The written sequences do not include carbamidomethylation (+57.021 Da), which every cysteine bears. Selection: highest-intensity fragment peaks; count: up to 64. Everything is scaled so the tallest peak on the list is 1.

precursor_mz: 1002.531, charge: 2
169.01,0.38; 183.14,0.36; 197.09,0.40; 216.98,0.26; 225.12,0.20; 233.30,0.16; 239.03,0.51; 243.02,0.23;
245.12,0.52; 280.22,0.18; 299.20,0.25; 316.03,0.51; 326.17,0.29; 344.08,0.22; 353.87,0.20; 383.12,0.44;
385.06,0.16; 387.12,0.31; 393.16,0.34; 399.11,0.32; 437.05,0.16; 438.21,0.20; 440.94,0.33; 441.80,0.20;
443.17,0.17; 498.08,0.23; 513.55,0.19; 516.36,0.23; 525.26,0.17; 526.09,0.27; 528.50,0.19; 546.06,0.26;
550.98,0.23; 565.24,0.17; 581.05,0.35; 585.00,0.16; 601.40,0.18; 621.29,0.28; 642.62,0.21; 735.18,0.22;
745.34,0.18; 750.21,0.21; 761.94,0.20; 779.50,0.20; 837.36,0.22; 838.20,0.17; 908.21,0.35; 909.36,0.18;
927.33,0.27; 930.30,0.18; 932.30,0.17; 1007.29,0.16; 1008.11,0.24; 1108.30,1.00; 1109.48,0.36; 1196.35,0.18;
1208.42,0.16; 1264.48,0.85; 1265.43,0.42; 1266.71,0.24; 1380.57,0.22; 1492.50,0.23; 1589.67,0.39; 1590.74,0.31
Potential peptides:
1. VPFAPLDGVTVASEVEAFR, probability 0.99
Calculated monoisotopic mass: 2003.0364 Da; Matched intensity: 42%; Bond coverage: 12 of 18; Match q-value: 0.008; Observed mass: 2003.047 Da; Order not shown by the fragments: V1-P2, L6-D7, G8-V9, V15-E16, A17-R19
Matched peaks:
mz,ion
393.16,y3
621.29,y5
750.21,y6
837.36,y7
908.21,y8
1007.29,y9
1108.30,y10
1264.48,y12
1492.50,y14
1589.67,y15
197.09,b2
344.08,b3
326.17,b3-H2O
169.01,a2
316.03,a3
387.12,a4
909.36,y8 iso1
1109.48,y10 iso1
1265.43,y12 iso1
1590.74,y15 iso1

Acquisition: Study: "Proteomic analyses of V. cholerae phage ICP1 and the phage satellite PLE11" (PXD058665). The study's record names Vibrio cholerae O1 biovar El Tor str. N16961 and Vibrio phage ICP1_2006_E. The protease used was trypsin. The measurements used Orbitrap Fusion Lumos as the mass spectrometer and HCD for fragmentation. Fragment masses are of low resolution, good to about 0.5 m/z.